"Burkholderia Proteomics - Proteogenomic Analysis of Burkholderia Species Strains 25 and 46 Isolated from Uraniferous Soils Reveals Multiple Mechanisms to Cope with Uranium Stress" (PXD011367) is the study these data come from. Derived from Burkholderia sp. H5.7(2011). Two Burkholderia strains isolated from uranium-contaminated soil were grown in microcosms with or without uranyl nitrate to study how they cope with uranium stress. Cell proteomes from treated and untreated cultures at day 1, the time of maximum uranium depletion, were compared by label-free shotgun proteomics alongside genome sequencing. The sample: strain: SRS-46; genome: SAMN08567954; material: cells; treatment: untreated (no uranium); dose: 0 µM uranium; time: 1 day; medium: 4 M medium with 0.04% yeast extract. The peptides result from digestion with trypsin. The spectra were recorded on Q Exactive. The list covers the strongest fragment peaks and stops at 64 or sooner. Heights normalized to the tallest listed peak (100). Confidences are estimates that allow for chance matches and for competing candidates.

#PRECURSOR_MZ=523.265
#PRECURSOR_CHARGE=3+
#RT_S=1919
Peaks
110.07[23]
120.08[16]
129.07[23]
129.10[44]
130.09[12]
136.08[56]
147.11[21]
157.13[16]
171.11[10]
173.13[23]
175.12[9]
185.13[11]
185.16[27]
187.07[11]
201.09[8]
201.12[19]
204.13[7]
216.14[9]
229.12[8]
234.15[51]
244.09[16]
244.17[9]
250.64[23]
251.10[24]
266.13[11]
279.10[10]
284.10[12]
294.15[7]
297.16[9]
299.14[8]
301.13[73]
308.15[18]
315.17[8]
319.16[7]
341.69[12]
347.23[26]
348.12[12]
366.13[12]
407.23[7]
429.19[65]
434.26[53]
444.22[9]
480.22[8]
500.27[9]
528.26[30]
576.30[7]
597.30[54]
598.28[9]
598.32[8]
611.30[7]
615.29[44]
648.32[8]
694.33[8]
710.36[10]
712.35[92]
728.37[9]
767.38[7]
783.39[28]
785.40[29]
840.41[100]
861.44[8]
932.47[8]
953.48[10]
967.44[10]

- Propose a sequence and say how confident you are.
  YHQVSLGADYSLSK
Confidence: 0.99

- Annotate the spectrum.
  840.41 = y8; 712.35 = y6; 301.13 = b2; 429.19 = b3; 136.08 = Y immonium; 434.26 = y4; 234.15 = y2; 615.29 = b5; 129.10 = y1-H2O; 528.26 = b4; 785.40 = b7; 783.39 = y7; 347.23 = y3; 251.10 = internal-YS; 173.13 = internal-SL-CO; 110.07 = H immonium; 129.07 = internal-GA; 147.11 = y1; 201.12 = internal-SL; 308.15 = b5++; 244.09 = internal-GAD; 366.13 = internal-DYS; 348.12 = internal-DYS-H2O; 130.09 = y1-NH3; 266.13 = internal-HQ; 187.07 = internal-AD; 710.36 = b6-H2O; 279.10 = internal-DY; 171.11 = internal-LG; 216.14 = y2-H2O; 728.37 = b6; 500.27 = a4; 297.16 = internal-QVS-H2O; 315.17 = internal-QVS; 299.14 = b5-H2O++; 767.38 = b7-H2O